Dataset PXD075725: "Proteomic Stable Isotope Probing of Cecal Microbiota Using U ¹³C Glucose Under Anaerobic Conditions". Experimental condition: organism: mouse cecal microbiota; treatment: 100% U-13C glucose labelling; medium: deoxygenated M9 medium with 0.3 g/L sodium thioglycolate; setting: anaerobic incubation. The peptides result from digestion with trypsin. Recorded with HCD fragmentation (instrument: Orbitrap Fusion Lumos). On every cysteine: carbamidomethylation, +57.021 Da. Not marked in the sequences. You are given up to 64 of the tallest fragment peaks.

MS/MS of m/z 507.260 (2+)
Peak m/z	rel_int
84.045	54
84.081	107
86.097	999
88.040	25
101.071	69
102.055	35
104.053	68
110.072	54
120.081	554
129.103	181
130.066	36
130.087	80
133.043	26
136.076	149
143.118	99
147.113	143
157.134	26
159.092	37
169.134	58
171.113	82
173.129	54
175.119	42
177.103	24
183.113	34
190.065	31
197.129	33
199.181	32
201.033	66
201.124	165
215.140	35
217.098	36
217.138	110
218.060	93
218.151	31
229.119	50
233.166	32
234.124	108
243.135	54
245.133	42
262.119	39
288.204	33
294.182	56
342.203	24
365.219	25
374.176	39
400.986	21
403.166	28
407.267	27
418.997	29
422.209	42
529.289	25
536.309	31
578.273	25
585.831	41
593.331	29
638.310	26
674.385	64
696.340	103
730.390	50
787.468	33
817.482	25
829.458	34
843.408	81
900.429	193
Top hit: LGFCELFK, 99%
Monoisotopic mass: 1012.5052 Da
Matched intensity: 59%
Backbone bonds with an ion: 7 of 7
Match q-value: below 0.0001
Precursor neutral mass: 1012.505 Da
Annotation: 84.045 (immonium E-H2O); 84.081 (immonium K-NH3); 86.097 (immonium L/I); 102.055 (immonium E); 120.081 (immonium F); 129.103 (y1-H2O); 130.087 (y1-NH3); 133.043 (immonium C(cam)); 143.118 (a2); 147.113 (y1); 171.113 (b2); 215.140 (internal-EL-CO); 243.135 (internal-EL); 294.182 (y2); 403.166 (internal-CEL); 407.267 (y3); 422.209 (y6^2); 536.309 (y4); 696.340 (y5); 843.408 (y6); 900.429 (y7)